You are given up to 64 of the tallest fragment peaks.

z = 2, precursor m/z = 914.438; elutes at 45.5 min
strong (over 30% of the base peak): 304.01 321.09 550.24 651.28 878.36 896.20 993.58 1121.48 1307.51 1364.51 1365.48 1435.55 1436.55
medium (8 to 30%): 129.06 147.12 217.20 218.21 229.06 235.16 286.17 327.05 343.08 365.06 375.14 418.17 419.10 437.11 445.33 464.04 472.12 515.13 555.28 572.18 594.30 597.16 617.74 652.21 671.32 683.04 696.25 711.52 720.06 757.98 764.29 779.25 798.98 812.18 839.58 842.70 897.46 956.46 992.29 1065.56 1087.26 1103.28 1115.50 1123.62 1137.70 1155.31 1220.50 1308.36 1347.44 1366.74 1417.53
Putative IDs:
1. FSSAAGSVENNLTSAASSK: confident
Elemental formula: C75H122N22O31
Matched intensity: 45%
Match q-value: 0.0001
Order taken from the database: F1-A4, S14-A15
Matched peaks:
1364.51: y14
321.09: y3
550.24: y6
304.01: b3-H2O
1436.55: b15
1121.48: y11
878.36: y9
651.28: y7
1307.51: y13
1435.55: y15
1220.50: y12
1308.36: y13 M+1
375.14: b4-H2O or y4-NH3
464.04: b5
992.29: y10
1347.44: b14-H2O or y14-NH3
365.06: a4
129.06: y1-H2O
764.29: y8
147.12: y1

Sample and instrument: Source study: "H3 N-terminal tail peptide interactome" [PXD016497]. Derived from Xenopus laevis. Recorded for this sample: material: egg extract; extract: biotinylated H3.3 N-terminal tail peptide pull-down, streptavidin beads. Proteins were cut into peptides with trypsin. Spectra were recorded on Orbitrap Fusion using HCD fragmentation. Expect fragment mass errors of up to 0.5 m/z.